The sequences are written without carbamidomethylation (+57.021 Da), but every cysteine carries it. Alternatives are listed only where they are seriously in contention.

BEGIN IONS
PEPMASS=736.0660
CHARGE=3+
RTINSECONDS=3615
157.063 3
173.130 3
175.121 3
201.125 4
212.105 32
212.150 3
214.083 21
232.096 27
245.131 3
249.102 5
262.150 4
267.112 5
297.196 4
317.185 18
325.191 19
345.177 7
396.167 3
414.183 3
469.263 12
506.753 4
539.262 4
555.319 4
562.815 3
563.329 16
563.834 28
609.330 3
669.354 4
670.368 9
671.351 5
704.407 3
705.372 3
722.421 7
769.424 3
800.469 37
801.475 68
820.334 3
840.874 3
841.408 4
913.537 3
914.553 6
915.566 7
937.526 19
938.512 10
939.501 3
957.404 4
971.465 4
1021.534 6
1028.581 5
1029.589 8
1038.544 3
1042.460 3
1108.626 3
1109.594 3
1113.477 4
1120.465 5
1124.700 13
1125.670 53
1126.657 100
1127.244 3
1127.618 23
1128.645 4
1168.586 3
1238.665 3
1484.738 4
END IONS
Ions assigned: 769.424: y7 | 937.526: y9 | 469.263: y9++ | 1038.544: y10 | 1484.738: y14 | 669.354: y19+++ | 201.125: b2 | 609.330: b6 | 722.421: b7 | 1021.534: b10 | 1168.586: b11 | 704.407: b7-H2O | 801.475: b8-H2O | 173.130: a2
Top hit: VTLASHLPSDFTPAVHASLDK (more likely than not)

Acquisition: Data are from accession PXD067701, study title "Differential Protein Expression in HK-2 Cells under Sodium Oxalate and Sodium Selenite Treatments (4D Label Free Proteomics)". The analysed material came from Homo sapiens. Peptides were generated by digestion with trypsin. MS instrument: Q Exactive | fragmentation: HCD.